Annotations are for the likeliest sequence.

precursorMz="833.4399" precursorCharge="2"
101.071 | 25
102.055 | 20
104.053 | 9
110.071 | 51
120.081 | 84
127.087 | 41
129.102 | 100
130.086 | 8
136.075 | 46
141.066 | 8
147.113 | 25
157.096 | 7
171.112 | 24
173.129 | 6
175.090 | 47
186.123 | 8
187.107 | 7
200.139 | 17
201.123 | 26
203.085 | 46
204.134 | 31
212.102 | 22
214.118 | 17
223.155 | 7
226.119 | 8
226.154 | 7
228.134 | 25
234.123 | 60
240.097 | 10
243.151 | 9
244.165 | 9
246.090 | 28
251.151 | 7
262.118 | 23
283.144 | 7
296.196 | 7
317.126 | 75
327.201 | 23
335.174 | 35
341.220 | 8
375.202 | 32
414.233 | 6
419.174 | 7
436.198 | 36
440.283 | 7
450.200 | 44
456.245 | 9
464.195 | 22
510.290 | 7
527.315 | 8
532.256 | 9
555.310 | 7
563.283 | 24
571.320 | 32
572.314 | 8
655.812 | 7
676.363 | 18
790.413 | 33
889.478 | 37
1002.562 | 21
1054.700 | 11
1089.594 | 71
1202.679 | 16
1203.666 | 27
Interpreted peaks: y1 +K at 147.113; y2 +G at 204.134; y3 +M at 335.174; y4 +D at 450.200; y5 +L at 563.283; y6 +L at 676.363; y7 +N at 790.413; y8 +V at 889.478; y9 +I at 1002.562; y10 +S at 1089.594; y11 +L at 1202.679; b2 +AM at 203.085; b3 +N at 317.126; b4 +F at 464.195; y1-H2O at 129.102; y1-NH3 at 130.086; y2-H2O at 186.123; y2-NH3 at 187.107; a2 at 175.090; a4 at 436.198; int(LS-CO) at 173.129; int(NL-CO) at 200.139; int(LS) at 201.123; int(VN) at 214.118; int(NL) at 228.134; int(NF-CO) at 234.123; int(MN) at 246.090; int(NF) at 262.118; int(IVN) at 327.201; int(NLL) at 341.220; int(NFL) at 375.202; int(SIVN) at 414.233; int(IVNL) at 440.283; int(NLLD) at 456.245; imm. M at 104.053; imm. F at 120.081
Top hit: AMNFLSIVNLLDMGK 0.99
PTMs: none | Chemical formula: C74H124N18O21S2 | Precursor mass error: +1.4 ppm | Matched intensity: 71% | Source protein: LD21615p (Dmel\CG2875, Q9W4R1) | Protein positions: 190-204 | Organism: Drosophila melanogaster

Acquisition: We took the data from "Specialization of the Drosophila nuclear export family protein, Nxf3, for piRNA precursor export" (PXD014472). The sample was obtained from Drosophila melanogaster. The study asks how piRNA precursors from dual-strand clusters in Drosophila ovaries are exported from the nucleus, and identifies Bootlegger and Nxf3 as required factors. Nxf3 was immunoprecipitated from wild-type ovaries and its co-purifying proteins were identified by mass spectrometry. Conditions of this sample: strain: w1118; material: ovary; genotype: wild type (control); time: 3-5 days old; treatment: Nxf3 immunoprecipitation; extract: anti-Nxf3 immunoprecipitate, on-bead trypsin digest. Digested with trypsin. Fragmentation by HCD; spectra measured on Q Exactive HF.